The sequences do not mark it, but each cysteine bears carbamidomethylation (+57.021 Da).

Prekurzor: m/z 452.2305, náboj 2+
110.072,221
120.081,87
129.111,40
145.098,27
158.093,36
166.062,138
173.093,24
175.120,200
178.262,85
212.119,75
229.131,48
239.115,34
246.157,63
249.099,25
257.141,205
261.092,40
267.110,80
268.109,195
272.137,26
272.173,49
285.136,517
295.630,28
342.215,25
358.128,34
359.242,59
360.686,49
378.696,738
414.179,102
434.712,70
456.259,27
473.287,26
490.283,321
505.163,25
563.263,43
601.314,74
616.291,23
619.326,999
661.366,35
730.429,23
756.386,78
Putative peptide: FHEMIAR
Estimated probability: 99%
Theoretical neutral mass: 902.4433 Da
Intensity explained: 79%
Bond coverage: 6 of 6
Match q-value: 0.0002
Order not fixed by the main ion series: none
Ions assigned:
* 619.326 = y5
* 378.696 = y6++
* 285.136 = b2
* 490.283 = y4
* 110.072 = imm H
* 257.141 = a2
* 175.120 = y1
* 414.179 = b3
* 120.081 = imm F
* 267.110 = int. HE
* 756.386 = y6
* 601.314 = y5-H2O
* 246.157 = y2
* 359.242 = y3
* 229.131 = y2-NH3
* 261.092 = int. EM
* 158.093 = y1-NH3
* 239.115 = int. HE-CO
* 342.215 = y3-NH3
* 249.099 = int. HE-H2O

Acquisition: The sample under study is from Rhizobium etli CFN 42. Sample conditions: strain: CFN42; material: bacteroids from root nodules; setting: symbiosis with Phaseolus vulgaris; time: 18 days post-inoculation. Protease for the digest: trypsin. Instrument: LTQ (fragmentation by HCD).